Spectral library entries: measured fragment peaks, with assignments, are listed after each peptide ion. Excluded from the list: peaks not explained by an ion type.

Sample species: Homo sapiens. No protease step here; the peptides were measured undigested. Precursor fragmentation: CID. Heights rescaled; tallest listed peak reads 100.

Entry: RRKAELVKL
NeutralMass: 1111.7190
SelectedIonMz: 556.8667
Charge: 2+
ms2:
  243.1700: 2  # y2-NH3
  260.1971: 5  # y2
  296.1831: 3  # b2-NH3
  313.2086: 4  # b2
  321.1960: 4  # b5++
  359.2655: 2  # y3
  377.7377: 3  # b6++
  418.7589: 8  # b7-NH3++
  427.2719: 18  # b7++
  472.3495: 3  # y4
  478.8159: 2  # y8++
  482.3140: 2  # b8-H2O++
  482.8058: 22  # b8-NH3++
  491.3195: 100  # b8++
  495.3170: 2  # b4-NH3
  512.3418: 3  # b4
  624.3578: 4  # b5-NH3
  641.3853: 6  # b5
  672.4307: 2  # y6
  737.4427: 3  # b6-NH3
  800.5238: 4  # y7
  836.5116: 15  # b7-NH3
  853.5359: 4  # b7
Certainty: very strong

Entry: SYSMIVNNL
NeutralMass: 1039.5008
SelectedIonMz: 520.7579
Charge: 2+
ms2:
  223.1079: 4  # a2
  229.0932: 6  # internal-NN
  246.1449: 5  # y2
  251.1027: 3  # b2
  338.1348: 2  # b3
  342.1777: 2  # y3-H2O
  343.1614: 11  # y3-NH3
  360.1881: 85  # y3
  441.2461: 2  # y4-H2O
  442.2295: 6  # y4-NH3
  451.1654: 10  # b4-H2O
  459.2567: 91  # y4
  469.1757: 8  # b4
  511.7539: 4  # precursor-H2O++
  512.2492: 7  # precursor-NH3++
  554.2645: 3  # a5
  564.2496: 22  # b5-H2O
  572.3412: 19  # y5
  582.2601: 76  # b5
  653.3355: 1  # a6
  663.3187: 20  # b6-H2O
  681.3290: 100  # b6
  703.3822: 2  # y6
  772.4022: 1  # y7-H2O
  773.3913: 1  # y7-NH3
  790.4138: 7  # y7
  795.3720: 5  # b7
  891.4050: 1  # b8-H2O
  892.3893: 3  # b8-NH3
  909.4147: 7  # b8
Certainty: very strong

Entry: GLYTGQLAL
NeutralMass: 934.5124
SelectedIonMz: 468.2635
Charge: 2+
ms2:
  171.1129: 5  # b2
  185.1288: 14  # y2-H2O
  203.1392: 16  # y2
  316.2232: 70  # y3
  334.1765: 15  # b3
  370.2082: 5  # internal-GQLA
  435.2242: 36  # b4
  444.2827: 5  # y4
  501.3037: 34  # y5
  602.2951: 11  # b6-H2O
  602.3524: 29  # y6
  620.3050: 100  # b6
  715.3785: 6  # b7-H2O
  733.3898: 34  # b7
  765.4145: 9  # y7
  786.4161: 19  # b8-H2O
  804.4268: 74  # b8
Certainty: very strong